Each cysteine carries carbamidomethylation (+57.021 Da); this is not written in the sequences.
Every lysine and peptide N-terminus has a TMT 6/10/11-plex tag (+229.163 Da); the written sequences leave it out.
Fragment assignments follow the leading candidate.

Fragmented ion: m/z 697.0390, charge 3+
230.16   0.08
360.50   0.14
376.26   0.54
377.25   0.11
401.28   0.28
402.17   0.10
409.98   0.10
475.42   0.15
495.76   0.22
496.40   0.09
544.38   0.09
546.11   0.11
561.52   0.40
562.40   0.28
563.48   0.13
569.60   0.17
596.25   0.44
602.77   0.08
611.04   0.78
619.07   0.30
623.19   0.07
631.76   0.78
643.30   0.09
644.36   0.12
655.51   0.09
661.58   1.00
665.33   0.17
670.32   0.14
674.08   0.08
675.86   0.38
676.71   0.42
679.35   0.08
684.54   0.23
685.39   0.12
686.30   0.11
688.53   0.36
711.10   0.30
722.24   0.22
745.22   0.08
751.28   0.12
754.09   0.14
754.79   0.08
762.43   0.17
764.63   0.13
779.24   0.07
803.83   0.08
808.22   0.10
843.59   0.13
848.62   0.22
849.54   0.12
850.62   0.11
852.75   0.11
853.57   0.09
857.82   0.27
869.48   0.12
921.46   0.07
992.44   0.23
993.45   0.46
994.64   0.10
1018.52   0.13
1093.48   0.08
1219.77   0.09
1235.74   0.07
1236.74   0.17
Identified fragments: 376.26 (y1) | 475.42 (y2) | 722.24 (y4) | 869.48 (y5) | 360.50 (b5++) | 409.98 (b6++) | 495.76 (b8++) | 561.52 (b9++) | 611.04 (b10++) | 684.54 (b11++) | 764.63 (b12++) | 808.22 (b13++) | 857.82 (b14++) | 544.38 (y3-H2O) | 848.62 (b14-H2O++) | 377.25 (y1 M+1)
Potential peptides:
- LPHAAVGDMVM(ox)CSVK (prob. 80%)
- LPHAAVGDM(ox)VMCSVK (prob. 20%)
Precursor neutral mass: 2088.095 Da

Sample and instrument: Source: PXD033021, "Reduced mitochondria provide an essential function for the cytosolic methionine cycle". organism=Paratrimastix pyriformis. Sample conditions: material: cells; tmt channels: differential centrifugation subcellular fractions (LOPIT). Digest: trypsin. The instrument was Orbitrap Fusion, and the fragmentation method was CID. The fragment scans are low resolution (about ±0.5 m/z).